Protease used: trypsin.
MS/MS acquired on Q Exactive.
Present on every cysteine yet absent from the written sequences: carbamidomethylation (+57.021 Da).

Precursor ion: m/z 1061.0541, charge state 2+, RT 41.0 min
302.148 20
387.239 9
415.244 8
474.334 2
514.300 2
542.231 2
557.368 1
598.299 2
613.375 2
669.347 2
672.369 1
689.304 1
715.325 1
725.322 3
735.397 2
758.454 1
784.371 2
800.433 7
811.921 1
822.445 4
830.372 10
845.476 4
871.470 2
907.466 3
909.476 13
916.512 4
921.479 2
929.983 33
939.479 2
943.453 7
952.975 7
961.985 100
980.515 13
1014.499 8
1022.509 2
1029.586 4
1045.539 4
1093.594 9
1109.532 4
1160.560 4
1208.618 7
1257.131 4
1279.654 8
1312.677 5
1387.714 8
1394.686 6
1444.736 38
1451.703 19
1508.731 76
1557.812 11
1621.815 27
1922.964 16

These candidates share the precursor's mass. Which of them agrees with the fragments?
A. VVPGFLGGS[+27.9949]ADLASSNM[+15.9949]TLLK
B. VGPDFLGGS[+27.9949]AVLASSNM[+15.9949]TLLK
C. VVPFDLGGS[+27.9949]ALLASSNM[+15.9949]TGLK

A.

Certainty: fairly confident
Assigned peaks: 302.15 int(PGF) | 474.33 y4 | 557.37 y5-CH4SO | 613.38 b6 | 735.40 y6 | 822.45 y7 | 845.48 y8-CH4SO | 909.48 y8 | 916.51 y9-CH4SO | 929.98 y19-CH4SO 2+ | 952.98 y19-H2O 2+ | 961.99 y19 2+ | 980.52 y9 | 1093.59 y10 | 1208.62 y11 | 1279.65 y12 | 1387.71 y14-CH4SO | 1394.69 y13 | 1444.74 y15-CH4SO | 1451.70 y14 | 1508.73 y15 | 1557.81 y16-CH4SO | 1621.82 y16 | 1922.96 y19